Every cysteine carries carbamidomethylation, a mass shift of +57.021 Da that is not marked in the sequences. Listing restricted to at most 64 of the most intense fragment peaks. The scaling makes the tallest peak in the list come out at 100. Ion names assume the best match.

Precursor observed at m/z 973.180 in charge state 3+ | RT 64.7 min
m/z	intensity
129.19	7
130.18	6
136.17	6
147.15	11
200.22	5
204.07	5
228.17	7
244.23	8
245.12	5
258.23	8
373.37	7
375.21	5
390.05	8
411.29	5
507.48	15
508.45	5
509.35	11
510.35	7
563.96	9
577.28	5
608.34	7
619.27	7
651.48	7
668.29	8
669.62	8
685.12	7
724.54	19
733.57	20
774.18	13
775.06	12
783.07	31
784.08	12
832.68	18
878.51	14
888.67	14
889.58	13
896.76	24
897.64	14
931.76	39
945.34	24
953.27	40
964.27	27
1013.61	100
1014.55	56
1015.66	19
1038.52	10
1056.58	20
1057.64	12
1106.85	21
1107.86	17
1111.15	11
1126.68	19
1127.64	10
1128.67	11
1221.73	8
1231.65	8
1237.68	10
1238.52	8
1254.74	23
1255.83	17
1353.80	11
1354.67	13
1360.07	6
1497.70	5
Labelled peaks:
m/z 147.15: y1+ +K
m/z 1013.61: y9+
m/z 507.48: y9++
m/z 1126.68: y10+ +L
m/z 563.96: y10++
m/z 1254.74: y11+ +Q
m/z 1353.80: y12+ +V
m/z 931.76: y17++
m/z 1360.07: y24++
m/z 200.22: b2+ +QA
m/z 1056.58: b9+
m/z 577.28: b10++ +P
m/z 669.62: b12++ +PS
m/z 733.57: b13++ +Q
m/z 832.68: b15++ +VV
m/z 896.76: b16++ +Q
m/z 953.27: b17++ +L
m/z 129.19: y1-H2O+
m/z 668.29: b6-NH3+
m/z 1038.52: b9-H2O+
m/z 724.54: b13-H2O++
m/z 774.18: b14-H2O++
m/z 783.07: b14++ or y21+++
m/z 1237.68: y22++ or y11-NH3+
m/z 1014.55: y9+ isotope
m/z 1057.64: b9+ isotope
m/z 1127.64: y10+ isotope
m/z 1255.83: y11+ isotope
What it could be:
1. QADEQLKDQPPSQVVQLPAESQLQIK (confidence 0.98)
Calculated monoisotopic mass: 2916.5193 Da; Matched intensity: 60%; Bond coverage: 10 of 25; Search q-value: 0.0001; Stretches of unproven order: Q1-A2, D3-Q9, P11-S12, P18-I25

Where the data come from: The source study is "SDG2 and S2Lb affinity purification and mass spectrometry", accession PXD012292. Origin (species): Arabidopsis thaliana. Experimental condition: material: seedlings; time: 10 days old. Proteolysis: trypsin. Instrument = Orbitrap Fusion. Fragment tolerance: 0.5 m/z.